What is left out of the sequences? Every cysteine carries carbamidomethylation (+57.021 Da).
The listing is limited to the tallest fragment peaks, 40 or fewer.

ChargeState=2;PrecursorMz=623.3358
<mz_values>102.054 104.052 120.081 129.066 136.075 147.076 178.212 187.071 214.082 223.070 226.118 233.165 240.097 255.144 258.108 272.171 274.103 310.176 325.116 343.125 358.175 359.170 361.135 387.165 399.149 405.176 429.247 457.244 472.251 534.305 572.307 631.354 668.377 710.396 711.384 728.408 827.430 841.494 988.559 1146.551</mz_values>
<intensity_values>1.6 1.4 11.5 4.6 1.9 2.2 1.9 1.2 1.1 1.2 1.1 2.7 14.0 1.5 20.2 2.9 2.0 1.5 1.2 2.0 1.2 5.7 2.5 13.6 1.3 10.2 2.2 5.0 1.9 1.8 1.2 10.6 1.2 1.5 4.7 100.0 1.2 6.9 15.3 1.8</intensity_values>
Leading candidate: EQFIPPYVPR (prob. 99%)
Molecular formula: C60H88N14O15; Share of listed intensity explained: 83%; Backbone bonds with an ion: 6 of 9; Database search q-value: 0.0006; Measured neutral mass: 1244.657 Da
Fragment matches:
y6	728.408
b2	258.108
y8	988.559
b2-18	240.097
b3-18	387.165
Imm-F	120.081
y5	631.354
b3	405.176
y7	841.494
int PPYV	457.244
y6-17	711.384
y2	272.171
Imm-Y	136.075
y4	534.305
a1	102.054
y2-17	255.144
int PPY	358.175

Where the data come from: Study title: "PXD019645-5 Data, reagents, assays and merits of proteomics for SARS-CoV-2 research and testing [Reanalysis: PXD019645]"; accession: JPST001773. Enzymatic digestion was performed using trypsin. The data come from Orbitrap Fusion Lumos.